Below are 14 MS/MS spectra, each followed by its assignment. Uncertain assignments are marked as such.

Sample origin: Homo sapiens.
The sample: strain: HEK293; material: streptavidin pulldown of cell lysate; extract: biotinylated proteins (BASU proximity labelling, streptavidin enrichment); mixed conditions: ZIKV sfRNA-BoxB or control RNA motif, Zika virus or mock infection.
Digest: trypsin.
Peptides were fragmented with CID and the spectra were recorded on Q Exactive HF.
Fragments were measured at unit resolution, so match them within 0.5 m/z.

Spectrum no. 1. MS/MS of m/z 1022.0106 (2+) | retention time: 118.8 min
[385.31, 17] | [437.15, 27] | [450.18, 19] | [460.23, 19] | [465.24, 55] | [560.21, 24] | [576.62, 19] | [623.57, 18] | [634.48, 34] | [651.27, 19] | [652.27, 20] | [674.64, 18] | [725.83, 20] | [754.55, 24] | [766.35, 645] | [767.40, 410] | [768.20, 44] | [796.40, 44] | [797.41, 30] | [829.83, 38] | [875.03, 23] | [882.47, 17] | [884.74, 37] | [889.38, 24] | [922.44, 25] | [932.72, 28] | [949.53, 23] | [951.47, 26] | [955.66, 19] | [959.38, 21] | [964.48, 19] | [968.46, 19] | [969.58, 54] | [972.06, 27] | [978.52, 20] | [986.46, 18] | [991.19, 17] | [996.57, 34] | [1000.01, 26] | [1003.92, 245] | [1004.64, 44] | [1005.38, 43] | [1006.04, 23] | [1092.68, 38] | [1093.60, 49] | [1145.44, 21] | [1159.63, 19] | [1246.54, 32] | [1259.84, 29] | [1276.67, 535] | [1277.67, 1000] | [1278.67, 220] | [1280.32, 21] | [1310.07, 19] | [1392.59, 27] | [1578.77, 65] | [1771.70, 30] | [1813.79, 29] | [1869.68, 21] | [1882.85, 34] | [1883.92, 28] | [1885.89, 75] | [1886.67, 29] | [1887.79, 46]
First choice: [TMTpro]-C[Carbamidomethyl]WDPSPQAYFTLPR at M+1
ID confidence: fair, 65%
Peak assignments: y3 = 385.31, a1 = 437.15, b1 = 465.24, b2 = 651.27, b3 = 766.35, b3 isotope = 767.40, y6 = 796.40, a5 = 922.44, y8-NH3 = 978.52, y9 = 1092.68, b8 = 1246.54, y11 = 1276.67, b9-NH3 = 1392.59

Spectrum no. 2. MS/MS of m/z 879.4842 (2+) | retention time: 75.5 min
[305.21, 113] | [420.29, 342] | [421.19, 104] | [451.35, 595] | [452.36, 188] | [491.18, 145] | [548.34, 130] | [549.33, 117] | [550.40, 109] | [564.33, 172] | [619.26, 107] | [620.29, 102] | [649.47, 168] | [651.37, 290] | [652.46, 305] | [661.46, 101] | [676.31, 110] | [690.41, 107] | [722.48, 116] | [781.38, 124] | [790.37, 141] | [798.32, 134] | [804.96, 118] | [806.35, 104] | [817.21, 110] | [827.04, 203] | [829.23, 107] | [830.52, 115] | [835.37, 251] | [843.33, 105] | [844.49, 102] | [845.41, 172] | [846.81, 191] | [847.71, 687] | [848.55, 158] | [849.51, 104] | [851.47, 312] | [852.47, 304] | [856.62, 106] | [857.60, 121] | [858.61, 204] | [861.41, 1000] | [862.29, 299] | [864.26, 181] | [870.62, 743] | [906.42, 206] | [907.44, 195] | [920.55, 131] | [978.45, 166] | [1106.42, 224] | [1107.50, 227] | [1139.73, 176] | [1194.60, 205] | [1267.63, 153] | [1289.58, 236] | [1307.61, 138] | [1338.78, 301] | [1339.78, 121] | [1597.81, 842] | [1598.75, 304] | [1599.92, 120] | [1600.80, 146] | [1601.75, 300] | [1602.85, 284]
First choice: [TMTpro]-DAGAGTEAESLK[TMTpro] at M+1
ID confidence: firm, 99%
Share of listed intensity explained: 21%
Peak assignments: b1 = 420.29, b1 isotope = 421.19, y1 = 451.35, y1 isotope = 452.36, b2 = 491.18, b3 = 548.34, y2 = 564.33, b4 = 619.26, y3 = 651.37, b5 = 676.31, y5 = 851.47, b7 = 906.42, b9 = 1106.42

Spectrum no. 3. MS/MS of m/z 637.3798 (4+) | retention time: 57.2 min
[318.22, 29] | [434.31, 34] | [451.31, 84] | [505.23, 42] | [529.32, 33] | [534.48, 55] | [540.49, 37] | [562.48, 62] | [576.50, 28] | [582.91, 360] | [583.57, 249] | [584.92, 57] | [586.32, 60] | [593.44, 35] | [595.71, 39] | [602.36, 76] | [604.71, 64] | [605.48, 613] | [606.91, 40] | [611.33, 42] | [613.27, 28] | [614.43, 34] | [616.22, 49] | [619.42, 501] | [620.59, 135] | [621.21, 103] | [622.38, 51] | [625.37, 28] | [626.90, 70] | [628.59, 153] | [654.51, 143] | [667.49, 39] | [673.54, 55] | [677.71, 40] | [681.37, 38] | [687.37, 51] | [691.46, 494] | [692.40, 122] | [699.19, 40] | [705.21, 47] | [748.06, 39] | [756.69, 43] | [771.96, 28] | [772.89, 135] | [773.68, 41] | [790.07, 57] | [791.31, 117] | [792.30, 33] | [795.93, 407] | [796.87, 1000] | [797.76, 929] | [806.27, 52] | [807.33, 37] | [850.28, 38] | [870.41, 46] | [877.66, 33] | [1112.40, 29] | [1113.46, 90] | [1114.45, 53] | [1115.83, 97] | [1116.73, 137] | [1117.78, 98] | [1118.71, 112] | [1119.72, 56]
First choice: [TMTpro]-EAADK[TMTpro]EEPPSK[TMTpro]K[TMTpro] at M+1
ID confidence: firm, 99%
Share of listed intensity explained: 20%
Peak assignments: y1 = 451.31, b2 = 505.23, b3 = 576.50, y5++ = 582.91, y8+++ = 619.42, b6++ = 626.90, b7++ or b4 = 691.46

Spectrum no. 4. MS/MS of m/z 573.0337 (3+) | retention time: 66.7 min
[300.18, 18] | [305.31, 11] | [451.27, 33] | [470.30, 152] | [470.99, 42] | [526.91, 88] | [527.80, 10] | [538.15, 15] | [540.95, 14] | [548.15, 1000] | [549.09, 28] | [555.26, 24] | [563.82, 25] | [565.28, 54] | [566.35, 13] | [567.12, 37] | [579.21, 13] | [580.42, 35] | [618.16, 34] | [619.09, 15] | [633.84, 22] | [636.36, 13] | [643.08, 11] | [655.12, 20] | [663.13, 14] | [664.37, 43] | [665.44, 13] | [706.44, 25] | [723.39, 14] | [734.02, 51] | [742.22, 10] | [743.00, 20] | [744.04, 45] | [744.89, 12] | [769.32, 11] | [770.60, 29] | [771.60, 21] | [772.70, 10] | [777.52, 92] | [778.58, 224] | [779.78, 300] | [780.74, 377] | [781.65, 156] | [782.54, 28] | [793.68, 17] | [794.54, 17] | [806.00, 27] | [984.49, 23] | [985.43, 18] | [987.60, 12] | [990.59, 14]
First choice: [TMTpro]-SK[TMTpro]DIVNK[TMTpro] at M+1
ID confidence: good, 95%
Share of listed intensity explained: 45%
Peak assignments: y1 = 451.27, b3++ = 470.30, b4++ = 526.91, y2-NH3 = 548.15, y2-NH3 isotope = 549.09, y2 = 565.28, y2 isotope = 566.35, y3 = 664.37, y3 isotope = 665.44, y4 = 777.52

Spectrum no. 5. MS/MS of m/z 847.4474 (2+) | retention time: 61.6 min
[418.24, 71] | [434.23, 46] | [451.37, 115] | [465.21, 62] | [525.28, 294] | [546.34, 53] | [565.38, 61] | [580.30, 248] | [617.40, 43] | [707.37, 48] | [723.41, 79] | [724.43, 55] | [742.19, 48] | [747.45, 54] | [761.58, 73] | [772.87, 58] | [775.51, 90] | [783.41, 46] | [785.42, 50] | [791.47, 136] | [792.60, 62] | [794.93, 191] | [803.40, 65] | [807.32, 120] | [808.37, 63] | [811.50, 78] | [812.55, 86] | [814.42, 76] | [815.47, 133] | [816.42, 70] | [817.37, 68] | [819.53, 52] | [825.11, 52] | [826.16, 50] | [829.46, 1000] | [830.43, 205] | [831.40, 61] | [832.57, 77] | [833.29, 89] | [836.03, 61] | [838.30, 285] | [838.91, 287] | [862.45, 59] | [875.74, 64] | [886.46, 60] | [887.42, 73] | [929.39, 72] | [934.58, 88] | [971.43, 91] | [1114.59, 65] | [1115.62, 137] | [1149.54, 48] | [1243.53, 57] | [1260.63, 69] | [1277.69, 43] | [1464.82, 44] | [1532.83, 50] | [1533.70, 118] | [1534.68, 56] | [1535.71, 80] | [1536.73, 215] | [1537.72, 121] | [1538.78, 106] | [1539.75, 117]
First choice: [TMTpro]-ENQMYGTNK[TMTpro] at M+1
ID confidence: tentative, 45%
Could also be: [TMTpro]-EN[Deamidated]QMYGTNK[TMTpro] - speculative, 15%
Either deamidation, or the instrument picked a heavier isotope.
Peak assignments, taking the likeliest candidate: y1 = 451.37, y2 = 565.38, y4 = 723.41, b4 = 807.32, b4 isotope = 808.37, parent-NH3++ = 838.91, y5 = 886.46

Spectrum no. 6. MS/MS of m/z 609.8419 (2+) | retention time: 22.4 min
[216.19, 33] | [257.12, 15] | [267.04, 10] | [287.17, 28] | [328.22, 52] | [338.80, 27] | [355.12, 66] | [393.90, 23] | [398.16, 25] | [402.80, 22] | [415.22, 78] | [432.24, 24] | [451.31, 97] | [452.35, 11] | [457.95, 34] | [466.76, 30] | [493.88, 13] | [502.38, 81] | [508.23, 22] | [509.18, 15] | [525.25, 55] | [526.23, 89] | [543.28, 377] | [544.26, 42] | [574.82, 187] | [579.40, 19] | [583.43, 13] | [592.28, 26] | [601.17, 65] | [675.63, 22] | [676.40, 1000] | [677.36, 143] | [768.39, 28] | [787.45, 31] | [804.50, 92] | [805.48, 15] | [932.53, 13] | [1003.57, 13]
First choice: SQAQQPQK[TMTpro]
ID confidence: firm, 99%
Share of listed intensity explained: 78%
Peak assignments: b2 = 216.19, b3 = 287.17, b4-NH3 = 398.16, y4++ = 402.80, b4 = 415.22, y1 = 451.31, y1 isotope = 452.35, y5++ = 466.76, y6++ = 502.38, b5-H2O = 525.25, b5-NH3 = 526.23, b5 = 543.28, b5 isotope = 544.26, y2 = 579.40, y3 = 676.40, y3 isotope = 677.36, b7 = 768.39, y4-NH3 = 787.45, y4 = 804.50, y4 isotope = 805.48

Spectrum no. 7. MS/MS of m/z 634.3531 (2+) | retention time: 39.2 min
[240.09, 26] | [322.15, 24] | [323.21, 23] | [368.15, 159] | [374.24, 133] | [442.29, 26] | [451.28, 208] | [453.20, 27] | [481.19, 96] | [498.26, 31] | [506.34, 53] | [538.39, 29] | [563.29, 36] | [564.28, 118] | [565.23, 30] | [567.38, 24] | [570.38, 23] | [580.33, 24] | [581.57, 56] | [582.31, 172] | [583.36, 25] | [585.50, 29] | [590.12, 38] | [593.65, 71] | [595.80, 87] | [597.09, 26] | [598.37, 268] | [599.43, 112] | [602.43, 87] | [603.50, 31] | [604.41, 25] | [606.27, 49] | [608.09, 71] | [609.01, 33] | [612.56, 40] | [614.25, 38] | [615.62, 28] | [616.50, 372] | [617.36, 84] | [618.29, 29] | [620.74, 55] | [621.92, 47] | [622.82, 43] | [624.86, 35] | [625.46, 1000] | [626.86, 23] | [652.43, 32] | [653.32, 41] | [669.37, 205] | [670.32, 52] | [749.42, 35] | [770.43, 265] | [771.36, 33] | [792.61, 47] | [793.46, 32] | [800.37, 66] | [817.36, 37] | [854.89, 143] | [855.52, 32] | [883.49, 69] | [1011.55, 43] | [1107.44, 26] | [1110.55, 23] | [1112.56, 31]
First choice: QQQLTAM[Oxidation]K[TMTpro]
ID confidence: firm, 99%
Share of listed intensity explained: 55%
Peak assignments: b2-NH3 = 240.09, b3-NH3 = 368.15, y5++ = 442.29, y1 = 451.28, b4-NH3 = 481.19, b4 = 498.26, y2-H2O = 580.33, b5-NH3 = 582.31, b5-NH3 isotope = 583.36, y2 = 598.37, y2 isotope = 599.43, parent-H2O++ = 625.46, b6-NH3 = 653.32, y3 = 669.37, y4 = 770.43, y4 isotope = 771.36, b7-NH3 = 800.37, b7 = 817.36, y5 = 883.49, y6 = 1011.55

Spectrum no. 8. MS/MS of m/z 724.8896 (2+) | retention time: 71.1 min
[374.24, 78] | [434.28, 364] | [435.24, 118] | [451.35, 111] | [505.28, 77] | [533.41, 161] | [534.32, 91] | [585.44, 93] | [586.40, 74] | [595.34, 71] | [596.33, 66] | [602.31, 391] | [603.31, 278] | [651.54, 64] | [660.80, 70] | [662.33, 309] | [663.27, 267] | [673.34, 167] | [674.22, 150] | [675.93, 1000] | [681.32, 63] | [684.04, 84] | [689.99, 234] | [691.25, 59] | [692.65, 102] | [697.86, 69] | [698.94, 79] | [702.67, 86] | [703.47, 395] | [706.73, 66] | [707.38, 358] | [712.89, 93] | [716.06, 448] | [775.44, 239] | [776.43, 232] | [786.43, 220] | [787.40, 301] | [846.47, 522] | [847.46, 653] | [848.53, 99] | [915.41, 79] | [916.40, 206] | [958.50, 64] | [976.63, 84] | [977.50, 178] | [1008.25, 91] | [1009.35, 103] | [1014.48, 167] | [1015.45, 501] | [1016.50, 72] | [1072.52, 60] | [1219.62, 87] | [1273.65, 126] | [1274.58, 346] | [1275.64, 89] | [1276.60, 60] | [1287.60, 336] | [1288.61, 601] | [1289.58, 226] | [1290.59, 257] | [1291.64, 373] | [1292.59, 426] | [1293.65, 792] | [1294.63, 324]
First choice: [TMTpro]-EVELAPGASDR at M+1
ID confidence: firm, 99%
Share of listed intensity explained: 20%
Peak assignments: b1 = 434.28, b1 isotope = 435.24, b2 = 533.41, y6 = 602.31, b3 = 662.33, y7 = 673.34, b4 = 775.44, y8 = 786.43, b5 = 846.47, y9 = 915.41, y10 = 1014.48, b10 = 1273.65

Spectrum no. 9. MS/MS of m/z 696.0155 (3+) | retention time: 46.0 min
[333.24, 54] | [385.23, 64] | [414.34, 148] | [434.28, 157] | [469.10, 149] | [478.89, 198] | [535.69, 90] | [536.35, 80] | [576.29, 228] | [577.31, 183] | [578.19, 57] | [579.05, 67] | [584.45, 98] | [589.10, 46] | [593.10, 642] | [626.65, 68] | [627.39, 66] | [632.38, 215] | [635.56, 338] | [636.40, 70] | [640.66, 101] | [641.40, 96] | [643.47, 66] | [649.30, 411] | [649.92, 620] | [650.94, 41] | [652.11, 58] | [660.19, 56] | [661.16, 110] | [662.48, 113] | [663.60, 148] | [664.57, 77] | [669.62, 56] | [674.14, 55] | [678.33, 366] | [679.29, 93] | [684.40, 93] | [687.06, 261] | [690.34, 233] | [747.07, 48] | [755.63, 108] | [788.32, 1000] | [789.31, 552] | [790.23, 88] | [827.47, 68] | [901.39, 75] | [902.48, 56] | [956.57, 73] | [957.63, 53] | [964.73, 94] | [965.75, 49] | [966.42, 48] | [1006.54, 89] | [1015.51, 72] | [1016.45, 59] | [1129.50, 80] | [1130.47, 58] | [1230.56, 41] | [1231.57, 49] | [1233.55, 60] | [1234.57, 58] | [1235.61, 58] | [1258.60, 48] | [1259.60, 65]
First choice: [TMTpro]-SQGLHENNIPDNETGR at M+1
ID confidence: firm, 99%
Share of listed intensity explained: 49%
Peak assignments: y3 = 333.24, b5++ = 414.34, b6++ = 478.89, b7++ = 535.69, y5 = 576.29, b8++ = 593.10, b9-H2O++ or b9-NH3++ = 640.66, b9++ = 649.30, a4 = 662.48, b4 = 690.34, b11++ = 755.63, y7 = 788.32, y7 isotope = 789.31, b5 = 827.47, y8 = 901.39, b6 = 956.57, b6 isotope = 957.63, y9 = 1015.51, y9 isotope = 1016.45, y10 = 1129.50, y10 isotope = 1130.47, y11 = 1258.60

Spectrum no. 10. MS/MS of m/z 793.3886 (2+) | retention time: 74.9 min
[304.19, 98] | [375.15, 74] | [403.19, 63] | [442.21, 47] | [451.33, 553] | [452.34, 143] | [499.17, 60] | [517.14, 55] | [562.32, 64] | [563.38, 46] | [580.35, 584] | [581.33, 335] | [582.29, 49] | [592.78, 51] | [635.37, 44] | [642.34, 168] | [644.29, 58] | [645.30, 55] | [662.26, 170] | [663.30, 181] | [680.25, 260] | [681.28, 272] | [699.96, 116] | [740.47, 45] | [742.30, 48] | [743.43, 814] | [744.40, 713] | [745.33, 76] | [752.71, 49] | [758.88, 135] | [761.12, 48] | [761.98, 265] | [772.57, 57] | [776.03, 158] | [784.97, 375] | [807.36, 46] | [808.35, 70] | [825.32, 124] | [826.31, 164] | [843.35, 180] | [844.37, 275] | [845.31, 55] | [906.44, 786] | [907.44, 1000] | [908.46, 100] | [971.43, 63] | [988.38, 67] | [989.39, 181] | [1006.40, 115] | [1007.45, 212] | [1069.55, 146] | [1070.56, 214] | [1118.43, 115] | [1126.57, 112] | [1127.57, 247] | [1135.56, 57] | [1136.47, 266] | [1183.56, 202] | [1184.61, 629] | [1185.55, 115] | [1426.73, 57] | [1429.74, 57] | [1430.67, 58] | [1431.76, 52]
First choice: TSDVGGYYYEK[TMTpro]
ID confidence: firm, 99%
Share of listed intensity explained: 39%
Peak assignments: b3 = 304.19, a4 = 375.15, b4 = 403.19, b5-H2O = 442.21, y1 = 451.33, y1 isotope = 452.34, b6-H2O = 499.17, b6 = 517.14, y2-H2O = 562.32, y2 = 580.35, b7-H2O = 662.26, b7 = 680.25, y3 = 743.43, b8-H2O = 825.32, b8 = 843.35, y4 = 906.44, b9-H2O = 988.38, b9 = 1006.40, y5 = 1069.55, y6 = 1126.57, b10 = 1135.56, y7 = 1183.56

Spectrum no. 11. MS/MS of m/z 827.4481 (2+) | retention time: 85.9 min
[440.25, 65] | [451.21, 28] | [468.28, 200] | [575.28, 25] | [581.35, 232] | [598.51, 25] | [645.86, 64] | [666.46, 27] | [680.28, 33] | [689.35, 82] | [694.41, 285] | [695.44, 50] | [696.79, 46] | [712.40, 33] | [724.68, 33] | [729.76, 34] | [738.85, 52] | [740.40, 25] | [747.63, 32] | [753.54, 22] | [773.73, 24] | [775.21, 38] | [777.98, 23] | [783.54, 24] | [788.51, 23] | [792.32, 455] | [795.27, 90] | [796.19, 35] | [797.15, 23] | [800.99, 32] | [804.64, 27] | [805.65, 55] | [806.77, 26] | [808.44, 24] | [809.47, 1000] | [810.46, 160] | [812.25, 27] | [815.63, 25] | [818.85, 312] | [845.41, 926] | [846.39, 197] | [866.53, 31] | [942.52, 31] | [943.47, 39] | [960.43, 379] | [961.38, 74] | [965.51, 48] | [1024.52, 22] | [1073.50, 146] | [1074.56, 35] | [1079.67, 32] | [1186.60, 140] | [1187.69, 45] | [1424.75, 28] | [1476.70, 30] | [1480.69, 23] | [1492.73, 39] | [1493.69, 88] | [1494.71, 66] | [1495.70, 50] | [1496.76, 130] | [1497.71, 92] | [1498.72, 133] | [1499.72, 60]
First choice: [TMTpro]-YLIN[Deamidated]GVNANNTR
ID confidence: firm, 99%
Share of listed intensity explained: 75%
Peak assignments: a1 = 440.25, b1 = 468.28, y5 = 575.28, b2 = 581.35, a3 = 666.46, y6 = 689.35, b3 = 694.41, b3 isotope = 695.44, y7 = 788.51, b4-NH3 = 792.32, b4 = 809.47, b4 isotope = 810.46, parent-H2O++ = 818.85, y8 = 845.41, y8 isotope = 846.39, b5 = 866.53, y9-H2O = 942.52, y9-NH3 = 943.47, y9 = 960.43, y9 isotope = 961.38, b6 = 965.51, y10 = 1073.50, y10 isotope = 1074.56, b7 = 1079.67, y11 = 1186.60, y11 isotope = 1187.69

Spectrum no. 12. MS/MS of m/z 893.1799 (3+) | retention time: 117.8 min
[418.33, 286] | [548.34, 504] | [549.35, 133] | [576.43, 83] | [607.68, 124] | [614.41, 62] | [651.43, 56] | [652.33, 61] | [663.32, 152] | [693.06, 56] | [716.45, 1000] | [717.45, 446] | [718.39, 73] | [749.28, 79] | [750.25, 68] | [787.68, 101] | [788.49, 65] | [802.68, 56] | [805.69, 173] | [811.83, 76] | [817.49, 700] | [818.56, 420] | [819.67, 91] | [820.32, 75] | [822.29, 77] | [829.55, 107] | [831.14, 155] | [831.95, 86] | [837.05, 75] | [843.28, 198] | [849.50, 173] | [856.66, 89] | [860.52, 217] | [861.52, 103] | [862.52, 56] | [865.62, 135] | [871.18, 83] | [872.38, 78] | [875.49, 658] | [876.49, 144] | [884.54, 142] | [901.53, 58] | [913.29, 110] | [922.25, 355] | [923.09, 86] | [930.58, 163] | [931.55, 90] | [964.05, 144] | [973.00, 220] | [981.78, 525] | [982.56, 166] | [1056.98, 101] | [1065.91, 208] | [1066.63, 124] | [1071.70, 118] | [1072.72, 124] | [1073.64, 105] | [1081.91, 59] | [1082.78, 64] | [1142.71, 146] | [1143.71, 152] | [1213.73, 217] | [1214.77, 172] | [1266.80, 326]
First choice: [TMTpro]-LPVSSLGLAASTN[Deamidated]GSSITPAPK[TMTpro]
ID confidence: fair, 80%
Peak assignments: b1 = 418.33, y2 = 548.34, y2 isotope = 549.35, b3 = 614.41, y4 = 716.45, y4 isotope = 717.45, b14++ = 787.68, b5 = 788.49, y5 = 817.49, y5 isotope = 818.56, b15++ = 831.14, y15++ = 860.52, b16-H2O++ = 865.62, b6 = 901.53, b17-H2O++ = 922.25, y6 = 930.58, y6 isotope = 931.55, b18++ = 981.78, b20++ = 1065.91, b8 = 1071.70, b9 = 1142.71, b10 = 1213.73, b10 isotope = 1214.77

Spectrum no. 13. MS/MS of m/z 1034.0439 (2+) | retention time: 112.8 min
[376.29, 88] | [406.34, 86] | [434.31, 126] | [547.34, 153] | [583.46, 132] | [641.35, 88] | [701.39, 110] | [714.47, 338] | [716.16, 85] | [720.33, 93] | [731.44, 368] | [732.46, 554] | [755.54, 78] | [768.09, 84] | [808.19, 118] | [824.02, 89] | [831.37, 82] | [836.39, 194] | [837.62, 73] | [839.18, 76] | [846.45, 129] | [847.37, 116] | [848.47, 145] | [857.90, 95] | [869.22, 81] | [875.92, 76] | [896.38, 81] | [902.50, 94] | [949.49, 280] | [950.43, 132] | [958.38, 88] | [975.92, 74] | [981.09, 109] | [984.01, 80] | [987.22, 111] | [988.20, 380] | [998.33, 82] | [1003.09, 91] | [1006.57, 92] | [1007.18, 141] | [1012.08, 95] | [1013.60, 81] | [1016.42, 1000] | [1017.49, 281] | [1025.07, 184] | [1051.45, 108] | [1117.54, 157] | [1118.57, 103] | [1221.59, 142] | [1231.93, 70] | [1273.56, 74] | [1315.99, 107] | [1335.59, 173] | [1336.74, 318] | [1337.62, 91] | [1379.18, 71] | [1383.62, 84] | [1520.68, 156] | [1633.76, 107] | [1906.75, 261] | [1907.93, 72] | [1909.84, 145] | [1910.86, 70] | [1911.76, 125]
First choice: [TMTpro]-EIC[Carbamidomethyl]ELTGIDQSVLER at M+1
ID confidence: firm, 99%
Share of listed intensity explained: 37%
Peak assignments: a1 = 406.34, b1 = 434.31, b2 = 547.34, y6-NH3 = 714.47, y6 = 731.44, b4 = 836.39, y7 = 846.45, b5 = 949.49, b5 isotope = 950.43, y9 = 1016.42, y9 isotope = 1017.49, y10 = 1117.54, y10 isotope = 1118.57, b9 = 1335.59

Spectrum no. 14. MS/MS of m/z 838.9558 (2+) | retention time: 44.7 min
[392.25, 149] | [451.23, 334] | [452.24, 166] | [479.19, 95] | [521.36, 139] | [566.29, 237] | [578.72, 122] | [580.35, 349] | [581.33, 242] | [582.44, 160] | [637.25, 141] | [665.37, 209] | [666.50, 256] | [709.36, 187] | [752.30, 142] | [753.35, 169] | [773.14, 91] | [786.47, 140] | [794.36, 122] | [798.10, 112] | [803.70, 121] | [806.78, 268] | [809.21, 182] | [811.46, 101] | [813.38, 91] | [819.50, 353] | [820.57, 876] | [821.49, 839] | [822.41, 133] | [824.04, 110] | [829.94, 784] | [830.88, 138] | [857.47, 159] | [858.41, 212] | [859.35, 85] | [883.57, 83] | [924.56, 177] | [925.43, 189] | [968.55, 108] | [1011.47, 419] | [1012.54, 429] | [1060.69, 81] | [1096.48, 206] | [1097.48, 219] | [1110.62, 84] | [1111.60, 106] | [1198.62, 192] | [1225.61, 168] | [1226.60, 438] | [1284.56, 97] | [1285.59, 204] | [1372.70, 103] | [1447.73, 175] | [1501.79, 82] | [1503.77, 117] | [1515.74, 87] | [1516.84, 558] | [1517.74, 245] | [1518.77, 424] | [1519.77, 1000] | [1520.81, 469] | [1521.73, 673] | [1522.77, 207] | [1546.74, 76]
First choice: [TMTpro]-SSSVSSQEEK[TMTpro] at M+1
ID confidence: firm, 99%
Share of listed intensity explained: 19%
Peak assignments: b1 = 392.25, a2 or y1 = 451.23, b2 = 479.19, b3 = 566.29, y2 = 580.35, b4 = 665.37, y3 = 709.36, b5 = 752.30, a6 = 811.46, y5 = 924.56, y6 = 1011.47, b8 = 1096.48, y7 = 1110.62, b9 = 1225.61, y9 = 1284.56